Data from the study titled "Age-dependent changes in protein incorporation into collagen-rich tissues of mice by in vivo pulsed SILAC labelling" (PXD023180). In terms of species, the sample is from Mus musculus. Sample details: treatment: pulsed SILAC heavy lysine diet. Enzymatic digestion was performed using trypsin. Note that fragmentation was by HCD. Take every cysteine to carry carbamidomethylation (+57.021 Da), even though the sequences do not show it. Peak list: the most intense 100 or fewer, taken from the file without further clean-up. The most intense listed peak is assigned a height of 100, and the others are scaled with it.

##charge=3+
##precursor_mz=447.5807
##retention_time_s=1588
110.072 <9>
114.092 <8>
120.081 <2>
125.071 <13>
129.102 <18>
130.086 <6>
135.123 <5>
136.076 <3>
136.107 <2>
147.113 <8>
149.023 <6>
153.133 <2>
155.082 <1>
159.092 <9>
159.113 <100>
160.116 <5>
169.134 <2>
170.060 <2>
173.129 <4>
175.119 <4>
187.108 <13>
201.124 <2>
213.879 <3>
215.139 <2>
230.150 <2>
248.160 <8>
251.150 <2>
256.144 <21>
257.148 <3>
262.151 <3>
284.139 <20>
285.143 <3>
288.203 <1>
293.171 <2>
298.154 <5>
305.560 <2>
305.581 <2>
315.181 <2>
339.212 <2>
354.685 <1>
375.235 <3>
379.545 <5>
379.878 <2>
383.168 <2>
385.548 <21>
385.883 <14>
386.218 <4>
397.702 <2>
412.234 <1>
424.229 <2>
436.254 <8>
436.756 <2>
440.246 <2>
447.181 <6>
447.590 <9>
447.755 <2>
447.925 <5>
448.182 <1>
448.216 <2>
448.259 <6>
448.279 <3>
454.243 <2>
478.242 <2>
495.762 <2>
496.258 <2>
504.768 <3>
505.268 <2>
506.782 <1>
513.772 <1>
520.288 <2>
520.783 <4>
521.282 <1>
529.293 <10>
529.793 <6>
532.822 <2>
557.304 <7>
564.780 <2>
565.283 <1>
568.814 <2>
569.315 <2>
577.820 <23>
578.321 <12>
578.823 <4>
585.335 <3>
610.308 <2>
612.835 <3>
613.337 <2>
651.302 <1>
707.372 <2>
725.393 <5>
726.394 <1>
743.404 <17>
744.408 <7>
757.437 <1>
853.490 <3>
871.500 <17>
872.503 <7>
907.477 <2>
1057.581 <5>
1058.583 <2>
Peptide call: SVPWKGTHSLTK (0.99)
Elemental formula: C61H97N17O17
Explained intensity: 73%
Bond coverage: 7 of 11
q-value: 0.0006
Protein: Cystatin-C (Cst3, P21460)
Residues: 123-134
Neutral mass: 1339.720 Da
Explained peaks:
ion	m/z
y1	147.113
y2	248.160
y5	585.335
y5²⁺	293.171
y7	743.404
y8	871.500
y8²⁺	436.254
y9	1057.581
y9²⁺	529.293
y10²⁺	577.820
y10³⁺	385.548
b2	187.108
y1-H2O	129.102
y1-NH3	130.086
y2-H2O	230.150
y7-H2O	725.393
y8-H2O	853.490
y9-H2O²⁺	520.288
y9-NH3²⁺	520.783
y10-H2O²⁺	568.814
a2	159.113
int. SL-CO	173.129
int. SL	201.124
int. LT	215.139
int. PW-CO	256.144
int. PW	284.139
int. WK	315.181
int. GTHS	383.168
int. PWK	412.234
int. KGTH	424.229
H immonium	110.072
W immonium	159.092
a2+i	160.116
int. PW-CO+i	257.148
int. PW+i	285.143
y10³⁺+i	385.883
y10³⁺+2i	386.218
y8²⁺+i	436.756
y9-NH3²⁺+i	521.282
y9²⁺+i	529.793
y10-H2O²⁺+i	569.315
y10²⁺+i	578.321
y10²⁺+2i	578.823
y7-H2O+i	726.394
y7+i	744.408
y8+i	872.503
y9+i	1058.583